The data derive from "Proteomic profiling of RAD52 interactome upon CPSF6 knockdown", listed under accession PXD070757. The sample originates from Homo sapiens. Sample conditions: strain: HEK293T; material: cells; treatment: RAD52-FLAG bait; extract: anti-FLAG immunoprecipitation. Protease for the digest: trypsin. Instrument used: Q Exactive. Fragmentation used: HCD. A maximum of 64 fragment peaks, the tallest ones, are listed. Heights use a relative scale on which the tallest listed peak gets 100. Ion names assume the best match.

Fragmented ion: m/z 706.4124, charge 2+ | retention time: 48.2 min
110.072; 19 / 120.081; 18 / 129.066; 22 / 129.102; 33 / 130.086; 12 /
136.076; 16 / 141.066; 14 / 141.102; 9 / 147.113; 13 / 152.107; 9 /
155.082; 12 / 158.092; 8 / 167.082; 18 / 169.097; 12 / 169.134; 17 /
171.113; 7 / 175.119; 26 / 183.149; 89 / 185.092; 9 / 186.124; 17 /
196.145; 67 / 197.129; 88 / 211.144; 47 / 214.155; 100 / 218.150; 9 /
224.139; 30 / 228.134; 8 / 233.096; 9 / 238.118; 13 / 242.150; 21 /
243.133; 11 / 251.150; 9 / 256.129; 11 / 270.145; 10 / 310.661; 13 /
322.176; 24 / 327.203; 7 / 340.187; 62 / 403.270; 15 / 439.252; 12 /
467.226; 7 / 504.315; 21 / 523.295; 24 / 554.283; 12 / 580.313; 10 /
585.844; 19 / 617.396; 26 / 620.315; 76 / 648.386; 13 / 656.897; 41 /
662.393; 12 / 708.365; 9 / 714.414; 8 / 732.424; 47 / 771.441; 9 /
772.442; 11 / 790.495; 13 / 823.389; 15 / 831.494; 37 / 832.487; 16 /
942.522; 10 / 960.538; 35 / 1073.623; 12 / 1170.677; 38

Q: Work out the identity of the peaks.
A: 147.113 = y1 +K, 218.150 = y2 +A, 403.270 = y3 +K(+57.02), 504.315 = y4 +T, 617.396 = y5 +L, 732.424 = y6 +D, 831.494 = y7 +V, 960.538 = y8 +E, 1073.623 = y9 +L, 1170.677 = y10 +P, 585.844 = y10 2+, 242.150 = b2 +QL, 129.102 = y1-H2O, 130.086 = y1-NH3, 714.414 = y6-H2O, 942.522 = y8-H2O, 224.139 = b2-H2O, 322.176 = b3-NH3, 662.393 = b6-H2O, 214.155 = a2, 340.187 = internal PLE, 439.252 = internal PLEV, 554.283 = internal PLEVD

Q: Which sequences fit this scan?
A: QLPLEVDLTK(+57.02)AK
Certainty: 0.90

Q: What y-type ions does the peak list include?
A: y1, y2, y3, y4, y5, y6, y7, y8, y9 and y10.

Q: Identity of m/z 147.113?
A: m/z 147.113 = y1; the last residue (K), charge 1+.